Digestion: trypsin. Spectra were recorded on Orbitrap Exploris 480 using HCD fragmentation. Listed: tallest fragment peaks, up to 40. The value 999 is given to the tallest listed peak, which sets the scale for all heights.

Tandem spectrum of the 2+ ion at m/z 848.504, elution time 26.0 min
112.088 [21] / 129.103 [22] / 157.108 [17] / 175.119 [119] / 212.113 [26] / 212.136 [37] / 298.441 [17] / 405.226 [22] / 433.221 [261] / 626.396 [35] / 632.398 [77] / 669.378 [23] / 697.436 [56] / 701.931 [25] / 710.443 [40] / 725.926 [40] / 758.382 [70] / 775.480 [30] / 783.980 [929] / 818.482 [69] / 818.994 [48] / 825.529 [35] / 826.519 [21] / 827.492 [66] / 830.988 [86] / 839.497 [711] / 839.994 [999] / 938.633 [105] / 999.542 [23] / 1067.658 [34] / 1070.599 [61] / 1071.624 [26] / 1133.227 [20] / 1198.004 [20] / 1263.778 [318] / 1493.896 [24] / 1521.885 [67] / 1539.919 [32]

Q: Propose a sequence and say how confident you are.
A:
- EFRPVELKAPGIIAR - 99%

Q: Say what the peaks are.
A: {"immonium R-NH3": 112.088, "y1-H2O": 157.108, "y1": 175.119, "a3": 405.226, "b3": 433.221, "y6": 626.396, "y12^2": 632.398, "b12^2": 669.378, "y7": 697.436, "y13-NH3^2": 701.931, "y13^2": 710.443, "b13^2": 725.926, "b6": 758.382, "y14^2": 783.980, "y8": 825.529, "p-H2O^2": 839.497, "p-NH3^2": 839.994, "y10": 1067.658, "b9": 1070.599, "y12": 1263.778, "b14": 1521.885}

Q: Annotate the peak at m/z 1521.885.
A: m/z 1521.885 = b14; the first 14 residues (EFRPVELKAPGIIA), charge 1+.

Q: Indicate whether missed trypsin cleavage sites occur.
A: Cleavage did not occur after K8; the total is 1.

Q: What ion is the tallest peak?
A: m/z 839.994 = p-NH3^2; the whole peptide after loss of ammonia.